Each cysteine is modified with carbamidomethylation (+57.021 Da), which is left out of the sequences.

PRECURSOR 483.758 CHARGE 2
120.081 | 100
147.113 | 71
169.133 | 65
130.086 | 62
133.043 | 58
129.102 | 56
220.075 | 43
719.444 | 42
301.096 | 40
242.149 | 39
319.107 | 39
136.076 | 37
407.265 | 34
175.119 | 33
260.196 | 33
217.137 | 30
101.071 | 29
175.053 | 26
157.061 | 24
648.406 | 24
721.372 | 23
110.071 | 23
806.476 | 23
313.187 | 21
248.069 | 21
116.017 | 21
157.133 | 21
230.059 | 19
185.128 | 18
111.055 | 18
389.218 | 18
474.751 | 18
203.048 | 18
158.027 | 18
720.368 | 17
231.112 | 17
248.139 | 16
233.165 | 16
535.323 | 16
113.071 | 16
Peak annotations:
y1 +K	147.11
y2 +L	260.20
y3 +F	407.27
y4 +Q	535.32
y5 +L	648.41
y6 +A	719.44
y7 +S	806.48
b2 +CS	248.07
b3 +A	319.11
y1-H2O	129.10
y1-NH3	130.09
b2-H2O	230.06
b3-H2O	301.10
a1	133.04
a2	220.08
precursor-H2O^2+	474.75
internal AL-CO	157.13
internal AL	185.13
internal LQ	242.15
internal ALQ	313.19
internal LQF	389.22
Q immonium	101.07
F immonium	120.08
Top candidate: CSALQFLK (prob. 99%)
Mods: only the fixed ones
Formula: C43H71N11O12S
Bond coverage: 7 of 7
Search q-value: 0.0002
Order not fixed by the main ion series: none

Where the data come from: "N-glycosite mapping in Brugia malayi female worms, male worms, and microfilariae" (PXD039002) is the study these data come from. The sample originates from Brugia malayi. Conditions of this sample: material: microfilariae; time: microfilariae; treatment: PNGase F deglycosylation in 18O water; extract: total tryptic peptides (no enrichment). The protease used was trypsin. Instrument = Q Exactive; fragmentation = HCD.